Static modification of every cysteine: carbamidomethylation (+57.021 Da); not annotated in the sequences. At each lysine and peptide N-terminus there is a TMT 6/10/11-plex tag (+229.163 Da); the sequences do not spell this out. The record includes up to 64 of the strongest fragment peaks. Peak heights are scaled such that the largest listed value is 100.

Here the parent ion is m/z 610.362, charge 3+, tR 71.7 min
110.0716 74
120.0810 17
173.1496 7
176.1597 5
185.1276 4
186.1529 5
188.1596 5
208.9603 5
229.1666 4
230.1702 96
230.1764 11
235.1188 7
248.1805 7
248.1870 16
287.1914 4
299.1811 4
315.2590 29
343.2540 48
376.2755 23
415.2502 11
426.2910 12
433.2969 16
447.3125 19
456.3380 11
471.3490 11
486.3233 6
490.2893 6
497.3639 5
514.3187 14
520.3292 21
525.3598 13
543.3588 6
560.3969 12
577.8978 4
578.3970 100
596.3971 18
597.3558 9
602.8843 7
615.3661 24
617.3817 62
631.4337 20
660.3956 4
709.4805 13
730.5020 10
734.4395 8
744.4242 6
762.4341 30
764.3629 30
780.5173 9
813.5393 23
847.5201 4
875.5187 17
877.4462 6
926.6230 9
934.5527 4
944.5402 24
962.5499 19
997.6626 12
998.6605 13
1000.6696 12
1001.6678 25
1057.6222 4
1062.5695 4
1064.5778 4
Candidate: GQVTFLSIHPSGK
Estimated probability: 99%
Mods: only the fixed ones
Formula: C78[13C]8H139N19[15N]2O22
Calculated mass: 1828.0613 Da
Share of listed intensity explained: 46%
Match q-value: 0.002
Precursor neutral mass: 1828.064 Da
Order not fixed by the main ion series: I8-H9
Labelled peaks:
110.0716 74 Imm-H
120.0810 17 Imm-F
173.1496 7 unassigned
176.1597 5 unassigned
185.1276 4 unassigned
186.1529 5 unassigned
188.1596 5 unassigned
208.9603 5 unassigned
229.1666 4 unassigned
230.1702 96 whole tag
230.1764 11 unassigned
235.1188 7 unassigned
248.1805 7 unassigned
248.1870 16 unassigned
287.1914 4 b1
299.1811 4 unassigned
315.2590 29 unassigned
343.2540 48 unassigned
376.2755 23 y1
415.2502 11 b2
426.2910 12 unassigned
433.2969 16 y2
447.3125 19 unassigned
456.3380 11 unassigned
471.3490 11 unassigned
486.3233 6 a3
490.2893 6 unassigned
497.3639 5 unassigned
514.3187 14 b3
520.3292 21 y3
525.3598 13 unassigned
543.3588 6 unassigned
560.3969 12 unassigned
577.8978 4 unassigned
578.3970 100 unassigned
596.3971 18 unassigned
597.3558 9 b4-H2O
602.8843 7 unassigned
615.3661 24 b4
617.3817 62 y4
631.4337 20 unassigned
660.3956 4 unassigned
709.4805 13 unassigned
730.5020 10 unassigned
734.4395 8 a5
744.4242 6 b5-H2O
762.4341 30 b5
764.3629 30 unassigned
780.5173 9 unassigned
813.5393 23 unassigned
847.5201 4 a6
875.5187 17 b6
877.4462 6 unassigned
926.6230 9 unassigned
934.5527 4 a7
944.5402 24 b7-H2O
962.5499 19 b7
997.6626 12 unassigned
998.6605 13 unassigned
1000.6696 12 unassigned
1001.6678 25 unassigned
1057.6222 4 b8-H2O
1062.5695 4 unassigned
1064.5778 4 unassigned
Probable co-eluting peptide: LM[+15.9949]VALAK/2 at m/z 610.40, with y2 447.3125, b2 490.2893, y3 560.3969, y4 631.4337, b4 660.3956, y5 730.5020

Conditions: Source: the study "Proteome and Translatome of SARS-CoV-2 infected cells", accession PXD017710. Sample: Homo sapiens. Experimental condition: run type: fraction series; material: cells; fraction: 8. Proteins were digested with trypsin. Run on Q Exactive HF, fragmented with HCD.